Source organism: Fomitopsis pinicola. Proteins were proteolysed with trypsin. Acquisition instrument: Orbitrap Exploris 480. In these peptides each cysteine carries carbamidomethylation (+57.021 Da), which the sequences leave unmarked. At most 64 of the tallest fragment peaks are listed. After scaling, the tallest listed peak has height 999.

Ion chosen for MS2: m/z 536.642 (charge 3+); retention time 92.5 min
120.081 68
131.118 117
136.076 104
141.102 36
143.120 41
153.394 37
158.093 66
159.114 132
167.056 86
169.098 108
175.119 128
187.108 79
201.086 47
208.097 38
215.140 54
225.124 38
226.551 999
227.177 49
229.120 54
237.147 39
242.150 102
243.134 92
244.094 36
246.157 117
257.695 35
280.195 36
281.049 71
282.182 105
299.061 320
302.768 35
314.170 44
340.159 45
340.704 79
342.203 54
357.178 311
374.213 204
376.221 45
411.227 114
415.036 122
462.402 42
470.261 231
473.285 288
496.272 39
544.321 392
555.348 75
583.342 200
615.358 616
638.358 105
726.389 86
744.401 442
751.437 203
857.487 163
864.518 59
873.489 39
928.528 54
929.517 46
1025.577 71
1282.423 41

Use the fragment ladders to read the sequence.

Precursor at m/z 536.642 and 3+, hence neutral mass 1606.904 Da.

Beginning at water plus a proton (19.018), read the y ions from the C-terminus:
y1 175.119: +156.101 = R
y2 246.157: +71.038 = A
y3 374.213: +128.056 = Q
y4 473.285: +99.072 = V
y5 544.321: +71.036 = A
y6 615.358: +71.037 = A
y7 744.401: +129.043 = E
y8 857.487: +113.086 = L/I
y9 928.528: +71.041 = A
y10 1025.577: +97.049 = P
MH+ - last y ion: 582.33 = a gap, left open

Start at 1.007 (a proton) and follow the b series from the N-terminus:
b2 242.150: +241.143 = a gap consistent with L/I + Q
b3 357.178: +115.028 = D
b4 470.261: +113.083 = L/I
b5 583.342: +113.081 = L/I
b7 751.437: +168.095 = a gap consistent with A + P
b8 864.518: +113.081 = L/I

Partial sequence: (241.143 Da)DLLPALEAAVQAR. I and L are not distinguished.

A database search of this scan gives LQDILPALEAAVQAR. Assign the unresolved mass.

241.143 = LQ (calculated 241.143)
The peptide's calculated mass is 1606.904 Da.

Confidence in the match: firm
Fragment assignments: 175.119 (y(1)); 246.157 (y(2)); 374.213 (y(3)); 473.285 (y(4)); 237.147 (y(4)²⁺); 544.321 (y(5)); 615.358 (y(6)); 744.401 (y(7)); 857.487 (y(8)); 928.528 (y(9)); 1025.577 (y(10)); 242.150 (b(2)); 357.178 (b(3)); 470.261 (b(4)); 583.342 (b(5)); 751.437 (b(7)); 864.518 (b(8)); 158.093 (y(1)-NH3); 726.389 (y(7)-H2O); 225.124 (b(2)-NH3); 555.348 (a(5)); 141.102 (PA-CO internal); 169.098 (PA internal); 201.086 (EA internal); 215.140 (LE-CO internal); 227.177 (IL internal); 229.120 (DI internal); 243.134 (LE internal); 244.094 (QD internal); 282.182 (LPA internal); 314.170 (ALE internal); 342.203 (DIL internal); 411.227 (PALE internal)